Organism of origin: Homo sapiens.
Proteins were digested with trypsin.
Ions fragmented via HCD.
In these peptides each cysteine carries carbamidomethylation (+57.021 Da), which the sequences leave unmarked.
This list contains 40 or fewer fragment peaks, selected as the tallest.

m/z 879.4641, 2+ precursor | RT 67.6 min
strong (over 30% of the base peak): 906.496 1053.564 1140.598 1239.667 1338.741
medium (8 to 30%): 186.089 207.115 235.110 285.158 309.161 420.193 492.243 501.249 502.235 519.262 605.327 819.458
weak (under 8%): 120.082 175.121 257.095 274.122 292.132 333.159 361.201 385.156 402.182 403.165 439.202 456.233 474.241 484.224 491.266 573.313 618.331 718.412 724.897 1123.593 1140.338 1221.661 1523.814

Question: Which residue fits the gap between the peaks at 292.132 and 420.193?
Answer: The gap is 128.061, which matches glutamine (Q), residue mass 128.059.

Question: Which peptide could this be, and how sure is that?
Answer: SFGQVVSFSTLIMWR - 99%

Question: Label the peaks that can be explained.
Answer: 120.08 is imm. F | 175.12 is y(1) | 186.09 is internal-GQ | 207.12 is a(2) | 235.11 is b(2) | 274.12 is b(3)-H2O | 285.16 is internal-GQV | 292.13 is b(3) | 333.16 is internal-FGQ | 361.20 is y(2) | 402.18 is b(4)-H2O | 403.17 is b(4)-NH3 | 420.19 is b(4) | 491.27 is a(5) | 492.24 is y(3) | 501.25 is b(5)-H2O | 502.24 is b(5)-NH3 | 519.26 is b(5) | 605.33 is y(4) | 618.33 is b(6) | 718.41 is y(5) | 724.90 is y(12)-H2O²⁺ | 819.46 is y(6) | 906.50 is y(7) | 1053.56 is y(8) | 1140.60 is y(9) | 1221.66 is y(10)-H2O | 1239.67 is y(10) | 1338.74 is y(11) | 1523.81 is y(13)

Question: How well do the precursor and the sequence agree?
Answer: The mass error is +9.4 ppm, as the calculated m/z is 879.4558.

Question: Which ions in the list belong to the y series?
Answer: y1, y2, y3, y4, y5, y6, y7, y8, y9, y10, y11 and y13.